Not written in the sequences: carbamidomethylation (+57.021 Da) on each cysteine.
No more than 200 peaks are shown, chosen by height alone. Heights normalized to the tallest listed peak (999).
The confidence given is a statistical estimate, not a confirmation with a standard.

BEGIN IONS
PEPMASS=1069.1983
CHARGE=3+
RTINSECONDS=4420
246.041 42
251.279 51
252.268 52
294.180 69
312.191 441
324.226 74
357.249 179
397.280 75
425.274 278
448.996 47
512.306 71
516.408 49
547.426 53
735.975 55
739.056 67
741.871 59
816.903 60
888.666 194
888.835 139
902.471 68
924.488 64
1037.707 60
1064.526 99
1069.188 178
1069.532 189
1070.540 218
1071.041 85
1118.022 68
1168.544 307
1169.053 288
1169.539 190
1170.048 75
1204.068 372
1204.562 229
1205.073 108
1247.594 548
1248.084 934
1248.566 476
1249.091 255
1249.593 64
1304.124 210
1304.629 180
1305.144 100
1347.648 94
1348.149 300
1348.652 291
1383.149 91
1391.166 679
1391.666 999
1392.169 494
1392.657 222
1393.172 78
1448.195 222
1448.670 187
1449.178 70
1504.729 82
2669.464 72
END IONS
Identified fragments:
b3-H2O	294.180
b3	312.191
PLL internal	324.226
y3	357.249
a4	397.280
b4	425.274
b5	512.306
y14(2+)	816.903
y8	902.471
y20(2+)	1118.022
y21(2+)	1168.544
y21(2+) 13C	1169.053
y22(2+)	1204.068
y22(2+) 13C	1204.562
y22(2+) 13C2	1205.073
y23(2+)	1247.594
y24(2+)	1304.124
y24(2+) 13C	1304.629
y25(2+)	1347.648
y26(2+)	1391.166
y26(2+) 13C	1391.666
y26(2+) 13C2	1392.169
First choice: TPLLSSLSATSNNSTVACIDRN[+0.9840]GLQSCPIK
Reliability: 0.80
Precursor neutral mass: 3204.573 Da

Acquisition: The specimen is from Homo sapiens. The sample: material: cells; genotype: wild type EGFR; extract: EGFR immunoprecipitate; method: AP-MS, Q Exactive. Peptides were produced with trypsin as the protease. Tandem mass spectra were obtained by HCD.